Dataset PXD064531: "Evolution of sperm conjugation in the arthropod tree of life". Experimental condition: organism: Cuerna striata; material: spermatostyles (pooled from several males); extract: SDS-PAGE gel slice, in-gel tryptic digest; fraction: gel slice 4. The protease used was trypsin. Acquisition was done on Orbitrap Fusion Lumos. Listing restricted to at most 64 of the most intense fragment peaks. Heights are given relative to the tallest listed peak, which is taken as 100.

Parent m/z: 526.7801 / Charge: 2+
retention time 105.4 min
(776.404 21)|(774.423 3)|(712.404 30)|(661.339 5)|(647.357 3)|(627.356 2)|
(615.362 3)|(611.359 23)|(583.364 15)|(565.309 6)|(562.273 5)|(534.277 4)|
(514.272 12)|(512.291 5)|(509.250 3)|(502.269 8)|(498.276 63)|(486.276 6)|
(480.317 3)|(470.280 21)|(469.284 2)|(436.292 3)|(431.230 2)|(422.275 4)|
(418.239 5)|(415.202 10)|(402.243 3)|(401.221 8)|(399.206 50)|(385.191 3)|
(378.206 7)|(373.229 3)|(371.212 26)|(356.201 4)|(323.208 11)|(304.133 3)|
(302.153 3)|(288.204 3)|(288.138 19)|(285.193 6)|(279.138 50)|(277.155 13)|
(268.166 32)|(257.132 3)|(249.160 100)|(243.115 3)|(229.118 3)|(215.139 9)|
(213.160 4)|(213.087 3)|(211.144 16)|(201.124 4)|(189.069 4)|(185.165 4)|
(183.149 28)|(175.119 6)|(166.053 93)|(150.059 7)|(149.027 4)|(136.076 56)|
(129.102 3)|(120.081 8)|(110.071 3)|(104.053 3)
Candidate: YIPIGMVLM[+15.9949] [0.99]
Mods: oxidation on M9
Error: +1.0 ppm
Share of listed intensity explained: 76%
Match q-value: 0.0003
Measured neutral mass: 1051.546 Da
Stretches of unproven order: Y1-I2, P3-G5
Matched peaks:
249.160 → a(2)
166.053 → y(1)
498.276 → int(PIGMV)
136.076 → immonium Y
399.206 → int(PIGM)
279.138 → y(2)
268.166 → int(PIG)
712.404 → y(7)-CH4SO
183.149 → int(IP-CO)
611.359 → int(PIGMVL)
776.404 → y(7)
288.138 → int(GMV)
211.144 → int(IP)
277.155 → b(2)
215.139 → y(2)-CH4SO
401.221 → int(IGMV)
502.269 → y(5)-CH4SO
378.206 → y(3)
213.160 → int(VL)
185.165 → int(VL-CO)
356.201 → b(3)-H2O
189.069 → int(GM)
302.153 → int(IGM)
774.423 → b(7)
509.250 → y(4)
104.053 → immonium M
469.284 → b(4)-H2O